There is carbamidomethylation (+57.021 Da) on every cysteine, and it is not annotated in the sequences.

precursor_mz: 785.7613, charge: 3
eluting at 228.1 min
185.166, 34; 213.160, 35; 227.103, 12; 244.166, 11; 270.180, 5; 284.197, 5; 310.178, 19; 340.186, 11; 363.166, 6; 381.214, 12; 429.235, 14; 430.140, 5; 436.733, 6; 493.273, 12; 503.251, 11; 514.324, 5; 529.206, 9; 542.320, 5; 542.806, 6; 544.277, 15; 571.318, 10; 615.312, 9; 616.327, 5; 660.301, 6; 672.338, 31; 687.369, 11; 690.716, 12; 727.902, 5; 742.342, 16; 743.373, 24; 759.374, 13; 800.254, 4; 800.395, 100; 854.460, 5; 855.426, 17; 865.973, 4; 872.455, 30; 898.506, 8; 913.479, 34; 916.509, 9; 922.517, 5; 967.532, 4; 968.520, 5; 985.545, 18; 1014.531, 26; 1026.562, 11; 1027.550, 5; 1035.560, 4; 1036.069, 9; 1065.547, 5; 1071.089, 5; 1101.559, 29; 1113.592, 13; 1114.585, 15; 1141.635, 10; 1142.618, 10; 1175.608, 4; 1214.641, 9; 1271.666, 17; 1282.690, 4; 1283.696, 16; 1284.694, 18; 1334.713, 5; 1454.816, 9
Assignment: MDNSVLVLIVGLSTIGAGAYAYK (secure)
PTMs: none
Calculated mass: 2354.2556 Da
Precursor mass error: +2.8 ppm
Bond coverage: 16 of 22
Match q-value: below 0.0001
Assigned peaks:
185.166, 34 "int VL-CO"; 213.160, 35 "int VL"; 227.103, 12 "unknown"; 244.166, 11 "unknown"; 270.180, 5 "int IVG"; 284.197, 5 "unknown"; 310.178, 19 "y2"; 340.186, 11 "unknown"; 363.166, 6 "int AGAY"; 381.214, 12 "y3"; 429.235, 14 "unknown"; 430.140, 5 "b4-H2O"; 436.733, 6 "unknown"; 493.273, 12 "unknown"; 503.251, 11 "unknown"; 514.324, 5 "unknown"; 529.206, 9 "b5-H2O"; 542.320, 5 "unknown"; 542.806, 6 "unknown"; 544.277, 15 "y4"; 571.318, 10 "unknown"; 615.312, 9 "y5"; 616.327, 5 "unknown"; 660.301, 6 "b6"; 672.338, 31 "y6"; 687.369, 11 "unknown"; 690.716, 12 "unknown"; 727.902, 5 "unknown"; 742.342, 16 "b7-NH3"; 743.373, 24 "y7"; 759.374, 13 "b7"; 800.254, 4 "unknown"; 800.395, 100 "y8"; 854.460, 5 "unknown"; 855.426, 17 "b8-NH3"; 865.973, 4 "unknown"; 872.455, 30 "b8"; 898.506, 8 "unknown"; 913.479, 34 "y9"; 916.509, 9 "unknown"; 922.517, 5 "unknown"; 967.532, 4 "b9-H2O"; 968.520, 5 "b9-NH3"; 985.545, 18 "b9"; 1014.531, 26 "y10"; 1026.562, 11 "unknown"; 1027.550, 5 "unknown"; 1035.560, 4 "unknown"; 1036.069, 9 "unknown"; 1065.547, 5 "unknown"; 1071.089, 5 "unknown"; 1101.559, 29 "y11"; 1113.592, 13 "unknown"; 1114.585, 15 "unknown"; 1141.635, 10 "b11"; 1142.618, 10 "unknown"; 1175.608, 4 "unknown"; 1214.641, 9 "y12"; 1271.666, 17 "y13"; 1282.690, 4 "unknown"; 1283.696, 16 "unknown"; 1284.694, 18 "unknown"; 1334.713, 5 "unknown"; 1454.816, 9 "unknown"

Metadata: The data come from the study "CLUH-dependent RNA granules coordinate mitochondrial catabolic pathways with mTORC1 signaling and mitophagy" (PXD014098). The biological source of the sample is Mus musculus. Conditions of this sample: material: primary hepatocytes; genotype: liver-specific Cluh knockout. Enzymatic digestion was performed using trypsin. MS2 spectra: HCD, acquired on Q Exactive.